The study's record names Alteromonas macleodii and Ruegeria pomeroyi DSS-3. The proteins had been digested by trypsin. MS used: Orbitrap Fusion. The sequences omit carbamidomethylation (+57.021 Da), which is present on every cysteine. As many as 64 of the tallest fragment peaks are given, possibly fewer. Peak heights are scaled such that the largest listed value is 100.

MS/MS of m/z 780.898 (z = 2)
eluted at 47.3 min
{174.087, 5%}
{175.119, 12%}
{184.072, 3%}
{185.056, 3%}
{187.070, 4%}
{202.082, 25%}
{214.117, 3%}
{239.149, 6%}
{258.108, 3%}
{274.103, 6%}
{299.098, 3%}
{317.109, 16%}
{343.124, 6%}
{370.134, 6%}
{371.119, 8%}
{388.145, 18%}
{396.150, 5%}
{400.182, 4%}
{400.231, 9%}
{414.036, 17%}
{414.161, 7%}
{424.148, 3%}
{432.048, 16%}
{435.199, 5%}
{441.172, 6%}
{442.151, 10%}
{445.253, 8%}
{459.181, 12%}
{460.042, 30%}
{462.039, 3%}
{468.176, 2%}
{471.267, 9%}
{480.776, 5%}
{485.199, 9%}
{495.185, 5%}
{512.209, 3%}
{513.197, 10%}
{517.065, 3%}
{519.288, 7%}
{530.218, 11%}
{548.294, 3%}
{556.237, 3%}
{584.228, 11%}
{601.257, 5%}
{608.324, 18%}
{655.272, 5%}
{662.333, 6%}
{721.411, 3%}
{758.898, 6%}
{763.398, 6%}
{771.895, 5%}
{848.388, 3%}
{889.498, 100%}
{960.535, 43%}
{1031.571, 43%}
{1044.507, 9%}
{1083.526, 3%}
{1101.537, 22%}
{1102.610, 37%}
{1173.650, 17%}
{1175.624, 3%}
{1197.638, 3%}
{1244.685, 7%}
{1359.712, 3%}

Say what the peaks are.
m/z 175.12: y1
m/z 400.23: y4
m/z 471.27: y5
m/z 608.32: y6
m/z 721.41: y7
m/z 889.50: y9
m/z 445.25: y9²⁺
m/z 960.54: y10
m/z 480.78: y10²⁺
m/z 1031.57: y11
m/z 1102.61: y12
m/z 1173.65: y13
m/z 1244.69: y14
m/z 1359.71: y15
m/z 202.08: b2
m/z 317.11: b3
m/z 388.15: b4
m/z 459.18: b5
m/z 530.22: b6
m/z 601.26: b7
m/z 184.07: b2-H2O
m/z 185.06: b2-NH3
m/z 299.10: b3-H2O
m/z 370.13: b4-H2O
m/z 371.12: b4-NH3
m/z 441.17: b5-H2O
m/z 442.15: b5-NH3
m/z 512.21: b6-H2O
m/z 513.20: b6-NH3
m/z 584.23: b7-NH3
m/z 655.27: b8-NH3
m/z 174.09: a2
m/z 771.90: precursor-H2O²⁺
m/z 187.07: int DA
m/z 214.12: int AAA
m/z 258.11: int DAA
m/z 274.10: int SDA

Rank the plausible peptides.
NSDAAAAAPAIHAGPAR
Confidence in the match: firm, 99%